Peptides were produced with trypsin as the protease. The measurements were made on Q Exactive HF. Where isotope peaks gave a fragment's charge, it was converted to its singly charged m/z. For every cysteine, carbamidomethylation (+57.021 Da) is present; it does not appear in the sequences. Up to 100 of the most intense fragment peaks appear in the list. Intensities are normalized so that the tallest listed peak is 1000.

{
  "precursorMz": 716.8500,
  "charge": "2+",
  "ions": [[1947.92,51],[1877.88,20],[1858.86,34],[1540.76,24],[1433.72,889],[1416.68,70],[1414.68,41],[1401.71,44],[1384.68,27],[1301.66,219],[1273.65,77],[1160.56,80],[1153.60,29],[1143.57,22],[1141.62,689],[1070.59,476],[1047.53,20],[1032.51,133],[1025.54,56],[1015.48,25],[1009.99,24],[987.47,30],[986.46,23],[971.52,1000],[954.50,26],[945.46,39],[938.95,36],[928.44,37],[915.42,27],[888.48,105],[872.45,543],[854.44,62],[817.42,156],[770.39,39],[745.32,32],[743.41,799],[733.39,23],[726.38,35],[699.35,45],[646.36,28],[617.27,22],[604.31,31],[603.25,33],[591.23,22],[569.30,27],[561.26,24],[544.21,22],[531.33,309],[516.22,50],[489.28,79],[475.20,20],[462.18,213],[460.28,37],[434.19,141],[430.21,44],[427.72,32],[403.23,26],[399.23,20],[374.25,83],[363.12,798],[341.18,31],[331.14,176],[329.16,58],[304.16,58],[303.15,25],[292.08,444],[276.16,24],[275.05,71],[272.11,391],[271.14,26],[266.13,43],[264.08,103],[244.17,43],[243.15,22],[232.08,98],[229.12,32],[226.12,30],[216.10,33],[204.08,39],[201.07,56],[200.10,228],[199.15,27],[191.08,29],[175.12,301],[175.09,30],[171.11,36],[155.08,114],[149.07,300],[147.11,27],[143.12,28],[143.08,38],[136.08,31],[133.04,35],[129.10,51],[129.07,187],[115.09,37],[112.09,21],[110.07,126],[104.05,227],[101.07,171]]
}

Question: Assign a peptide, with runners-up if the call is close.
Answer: MCAVVEPDKVER - 99%

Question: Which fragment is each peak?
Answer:
- 104.05: imm. M
- 112.09: imm. R-NH3
- 133.04: imm. C(cam)
- 143.12: int(AV-CO)
- 171.11: int(AV)
- 175.12: y1
- 199.15: int(VV)
- 204.08: int(CA-CO)
- 229.12: int(VE)
- 232.08: int(CA)
- 264.08: a2
- 292.08: b2
- 304.16: y2
- 331.14: int(CAV)
- 341.18: int(PDK)
- 363.12: b3
- 403.23: y3
- 427.72: y7-H2O^2+
- 430.21: int(CAVV)
- 434.19: a4
- 462.18: b4
- 531.33: y4
- 561.26: b5
- 569.30: int(PDKVE)
- 646.36: y5
- 726.38: y6-NH3
- 743.41: y6
- 854.44: y7-H2O
- 872.45: y7
- 954.50: y8-NH3
- 971.52: y8
- 1070.59: y9
- 1141.62: y10
- 1301.66: y11

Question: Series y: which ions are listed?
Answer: y1, y2, y3, y4, y5, y6, y7, y8, y9, y10 and y11.

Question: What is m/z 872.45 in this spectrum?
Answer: Ion: y7. m/z: 872.45. Corresponds to the last 7 residues (EPDKVER), charge 1+.